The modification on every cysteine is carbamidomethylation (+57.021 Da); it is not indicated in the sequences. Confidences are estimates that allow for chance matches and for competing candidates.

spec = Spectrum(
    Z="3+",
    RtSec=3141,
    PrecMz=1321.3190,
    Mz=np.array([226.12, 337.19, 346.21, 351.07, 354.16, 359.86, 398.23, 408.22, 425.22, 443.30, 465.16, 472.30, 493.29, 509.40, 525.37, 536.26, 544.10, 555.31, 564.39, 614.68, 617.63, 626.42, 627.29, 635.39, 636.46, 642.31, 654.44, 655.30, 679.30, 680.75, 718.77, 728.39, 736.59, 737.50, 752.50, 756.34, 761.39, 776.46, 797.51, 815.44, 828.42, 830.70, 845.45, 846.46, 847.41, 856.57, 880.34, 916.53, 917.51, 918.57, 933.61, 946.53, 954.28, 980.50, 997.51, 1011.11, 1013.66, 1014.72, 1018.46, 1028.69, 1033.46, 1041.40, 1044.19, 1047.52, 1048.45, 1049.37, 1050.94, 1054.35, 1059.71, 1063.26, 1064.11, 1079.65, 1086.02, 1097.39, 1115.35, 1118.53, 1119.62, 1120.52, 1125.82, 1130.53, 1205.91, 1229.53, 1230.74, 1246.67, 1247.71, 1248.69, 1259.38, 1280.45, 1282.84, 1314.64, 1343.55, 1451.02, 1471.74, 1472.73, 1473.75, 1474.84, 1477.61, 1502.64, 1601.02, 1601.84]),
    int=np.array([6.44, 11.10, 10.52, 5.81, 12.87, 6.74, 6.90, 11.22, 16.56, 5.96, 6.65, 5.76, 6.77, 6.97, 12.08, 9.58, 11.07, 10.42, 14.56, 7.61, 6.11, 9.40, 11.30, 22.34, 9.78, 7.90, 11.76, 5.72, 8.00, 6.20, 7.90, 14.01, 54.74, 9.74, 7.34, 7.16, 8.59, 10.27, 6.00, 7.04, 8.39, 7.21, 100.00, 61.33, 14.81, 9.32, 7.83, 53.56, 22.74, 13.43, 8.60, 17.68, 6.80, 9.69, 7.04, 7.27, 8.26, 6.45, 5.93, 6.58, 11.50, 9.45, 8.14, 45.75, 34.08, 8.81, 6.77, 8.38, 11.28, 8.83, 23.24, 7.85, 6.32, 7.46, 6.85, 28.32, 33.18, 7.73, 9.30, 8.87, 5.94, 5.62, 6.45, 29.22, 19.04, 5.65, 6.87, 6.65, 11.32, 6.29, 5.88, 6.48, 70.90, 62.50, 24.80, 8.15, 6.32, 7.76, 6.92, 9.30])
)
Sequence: VDKETLEMLASLGM(ox)SDTPGISAVEPQQAMAPIAAFGGGR
Match confidence: 0.90
Modified residues: oxidation on M14 | Backbone bonds with an ion: 16 of 38 | Protein match: Small ribosomal subunit protein eS17w (RPS17D, Q9LZ17) | Position in protein: 98-136 | Species: Arabidopsis thaliana | Precursor neutral mass: 3960.935 Da | Order taken from the database: V1-E4, T5-E7, S11-T17, P18-E24, P25-Q26, P31-I32, G36-R39
Assigned peaks:
- y9, 845.45
- y15, 1471.74
- y15 13C, 1472.73
- y9 13C, 846.46
- y15++, 736.59
- y10, 916.53
- y11, 1047.52
- y11 13C, 1048.45
- y13, 1246.67
- y12, 1118.53
- y10 13C, 917.51
- y7, 635.39
- y13 13C, 1247.71
- b8, 946.53
- y6, 564.39
- b9, 1059.71
- b7++, 408.22
- y4, 346.21
- b5-H2O, 555.31
- y7 13C, 636.46
- b10, 1130.53
- y22++, 1063.26
- y9-NH3, 828.42
- b20-H2O++, 1044.19
- b7, 815.44
- y5, 493.29
- b7-H2O, 797.51
- b4, 472.30

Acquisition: Origin (species): Arabidopsis thaliana. Recorded for this sample: treatment: CLE45 peptide; material: roots; dose: 20 nM; time: 3 h treatment; extract: anti-GFP immunoprecipitate, gel lane 15-250 kDa. Cleaved with trypsin. Measurements were performed with Orbitrap Fusion as the instrument. Fragment masses are of low resolution, good to about 0.5 m/z.